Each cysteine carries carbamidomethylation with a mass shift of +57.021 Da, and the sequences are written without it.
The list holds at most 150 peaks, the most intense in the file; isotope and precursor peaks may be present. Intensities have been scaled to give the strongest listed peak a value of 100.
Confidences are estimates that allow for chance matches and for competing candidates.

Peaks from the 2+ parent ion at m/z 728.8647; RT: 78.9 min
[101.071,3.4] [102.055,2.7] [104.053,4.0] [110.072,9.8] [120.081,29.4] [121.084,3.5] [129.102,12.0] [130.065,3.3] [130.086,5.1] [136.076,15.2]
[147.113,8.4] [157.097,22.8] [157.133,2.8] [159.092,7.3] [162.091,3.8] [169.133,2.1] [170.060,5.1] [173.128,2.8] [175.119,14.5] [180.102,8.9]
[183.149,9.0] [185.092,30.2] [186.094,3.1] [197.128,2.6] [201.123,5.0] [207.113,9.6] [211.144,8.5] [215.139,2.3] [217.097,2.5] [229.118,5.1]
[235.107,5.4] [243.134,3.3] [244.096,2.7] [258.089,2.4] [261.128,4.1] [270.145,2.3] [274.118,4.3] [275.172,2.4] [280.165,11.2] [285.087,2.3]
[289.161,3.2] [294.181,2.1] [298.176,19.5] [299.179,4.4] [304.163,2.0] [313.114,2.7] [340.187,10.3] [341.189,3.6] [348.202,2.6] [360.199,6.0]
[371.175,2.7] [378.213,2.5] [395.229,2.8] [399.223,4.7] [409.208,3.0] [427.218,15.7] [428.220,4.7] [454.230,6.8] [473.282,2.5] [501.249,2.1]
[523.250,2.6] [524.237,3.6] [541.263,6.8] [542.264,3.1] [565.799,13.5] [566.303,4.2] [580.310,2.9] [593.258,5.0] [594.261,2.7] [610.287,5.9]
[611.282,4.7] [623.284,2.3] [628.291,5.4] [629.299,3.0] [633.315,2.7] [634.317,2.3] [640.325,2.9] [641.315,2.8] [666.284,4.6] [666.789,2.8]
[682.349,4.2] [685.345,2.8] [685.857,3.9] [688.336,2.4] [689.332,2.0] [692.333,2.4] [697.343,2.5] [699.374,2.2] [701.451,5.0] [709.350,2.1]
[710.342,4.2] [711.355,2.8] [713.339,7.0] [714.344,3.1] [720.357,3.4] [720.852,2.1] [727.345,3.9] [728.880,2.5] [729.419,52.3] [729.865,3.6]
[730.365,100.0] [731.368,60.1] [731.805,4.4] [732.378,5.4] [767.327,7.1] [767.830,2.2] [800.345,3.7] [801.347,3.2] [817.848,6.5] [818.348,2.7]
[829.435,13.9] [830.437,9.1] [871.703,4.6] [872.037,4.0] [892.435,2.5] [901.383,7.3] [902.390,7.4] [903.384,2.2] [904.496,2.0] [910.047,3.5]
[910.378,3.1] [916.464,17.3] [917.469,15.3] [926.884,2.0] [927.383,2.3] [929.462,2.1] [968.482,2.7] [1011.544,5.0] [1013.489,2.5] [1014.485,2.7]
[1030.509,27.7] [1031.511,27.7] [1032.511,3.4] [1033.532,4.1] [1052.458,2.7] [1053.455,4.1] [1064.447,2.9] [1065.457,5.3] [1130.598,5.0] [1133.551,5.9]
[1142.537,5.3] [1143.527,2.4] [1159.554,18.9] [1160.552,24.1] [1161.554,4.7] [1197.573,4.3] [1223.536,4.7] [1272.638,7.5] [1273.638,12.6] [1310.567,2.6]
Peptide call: SPLENSVPCLANR
Probability: 99%
Explained intensity: 38% | Neutral mass: 1455.715 Da | Order taken from the database: V7-P8
Annotated peaks: 175.119 -> y1+ +R, 289.161 -> y2+ +N, 360.199 -> y3+ +A, 473.282 -> y4+ +L, 633.315 -> y5+ +C, 829.435 -> y7+ +VP, 916.464 -> y8+ +S, 1030.509 -> y9+ +N, 1159.554 -> y10+ +E, 1272.638 -> y11+ +L, 685.345 -> y12++ +P, 185.092 -> b2+ +SP, 298.176 -> b3+ +L, 427.218 -> b4+ +E, 541.263 -> b5+ +N, 628.291 -> b6+ +S, 713.339 -> y6-NH3+, 1013.489 -> y9-NH3+, 280.165 -> b3-H2O+, 409.208 -> b4-H2O+, 523.250 -> b5-H2O+, 524.237 -> b5-NH3+, 610.287 -> b6-H2O+, 709.350 -> b7-H2O+, 157.097 -> a2+, 399.223 -> a4+, 720.357 -> parent-NH3++, 340.187 -> int. PLE, 371.175 -> int. PCL, 454.230 -> int. PLEN, 640.325 -> int. PLENSV, 102.055 -> immonium E, 186.094 -> b2+ isotope, 299.179 -> b3+ isotope, 341.189 -> int. PLE isotope, 428.220 -> b4+ isotope, 542.264 -> b5+ isotope, 629.299 -> b6+ isotope, 634.317 -> y5+ isotope, 714.344 -> y6-NH3+ isotope, 720.852 -> parent-NH3++ isotope, 830.437 -> y7+ isotope, 917.469 -> y8+ isotope, 1014.485 -> y9-NH3+ isotope, 1031.511 -> y9+ isotope, 1032.511 -> y9+ 2nd isotope, 1160.552 -> y10+ isotope, 1161.554 -> y10+ 2nd isotope

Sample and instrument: Organism(s): Mus musculus. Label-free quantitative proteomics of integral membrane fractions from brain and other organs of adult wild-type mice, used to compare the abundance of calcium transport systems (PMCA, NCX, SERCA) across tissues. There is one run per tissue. Sample conditions: genotype: wild type; material: kidney; extract: integral membrane fraction (carbonate-extracted); time: adult. The peptides come from proteins digested with trypsin.